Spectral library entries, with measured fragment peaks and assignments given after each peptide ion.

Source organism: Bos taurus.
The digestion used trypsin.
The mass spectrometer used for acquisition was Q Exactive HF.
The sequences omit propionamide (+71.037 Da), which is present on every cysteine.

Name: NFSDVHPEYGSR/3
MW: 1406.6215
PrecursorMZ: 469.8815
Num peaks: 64
102.06 3 imm. E
110.07 62 imm. H
120.08 43 imm. F
129.10 10
130.07 11
130.09 3
136.08 3 imm. Y
147.11 5
166.06 4
167.08 15
172.08 3
175.09 11
175.12 9 y1
178.05 3
185.09 3
189.10 2
195.08 11
196.06 21
199.11 5 internal PE-CO
204.13 7
207.11 3
209.14 3 internal VH-CO
212.10 7
213.09 8
217.10 14
220.11 4
227.10 6 internal PE
234.12 43 a2
237.13 17 internal VH
245.09 14 b2-NH3
255.08 8
259.07 12
262.12 5 b2
277.08 5
311.17 8
315.10 3
319.17 6 y3
331.19 12
334.15 4
351.20 11
352.16 9 internal DVH
354.67 31 y6(2+)
411.20 10
414.19 8 y7-H2O(2+)
423.20 22 y7(2+)
428.22 4
430.24 3
439.19 9 internal SDVH
450.27 4
458.24 4
458.53 14
472.73 9 y8(2+)
482.24 22 y4
529.19 3
530.25 18 y9(2+)
564.32 2
573.76 21 y10(2+)
611.28 12 y5
647.29 3 y11(2+)
652.29 3
661.37 37
691.31 3 y6-NH3
708.33 100 y6
845.39 7 y7
Estimated confidence: 0.99

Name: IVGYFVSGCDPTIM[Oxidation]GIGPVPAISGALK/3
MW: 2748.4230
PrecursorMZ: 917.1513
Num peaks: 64
197.13 5 internal PV
205.06 13 internal M[Oxidation]G
213.16 8 b2
226.15 5
254.15 6 internal GPV
261.13 3 internal IM[Oxidation]
270.18 7 b3
282.18 3 internal PAI
290.15 9
318.15 14 internal IM[Oxidation]G
320.16 3 internal VGY
368.16 8 internal GYF
375.17 4 internal M[Oxidation]GIG
378.73 11 y8(2+)
388.26 4 y4
403.24 4
405.25 9 a4
433.25 4 b4
434.13 4 internal SGCD
439.24 3
459.23 5 internal PTIM[Oxidation]
467.23 11 internal VGYF
475.29 12 y5
481.24 3
497.27 6 internal PAISGA
535.32 3
552.32 5 a5
566.30 8
580.31 11 b5
588.37 5 y6
601.34 4
610.35 4
614.22 5
629.34 3
649.34 3
651.39 4 a6
659.41 3 y7
679.38 13 b6
703.34 3
727.31 3
745.32 4
748.42 3
756.46 75 y8
819.47 3 y17(2+)
863.50 5
892.33 3
900.36 3
919.49 3
949.38 3
952.58 54 y10
954.60 5
981.42 3
997.48 4 b9
1009.60 100 y11
1080.47 3
1112.51 13 b10
1122.69 5 y12
1179.71 18 y13
1262.74 6 y14-CH4SO
1292.60 12 b12-H2O
1310.61 8 b12
1326.75 11 y14
1405.69 4 b13-H2O
1423.70 5 b13
Estimated confidence: 0.99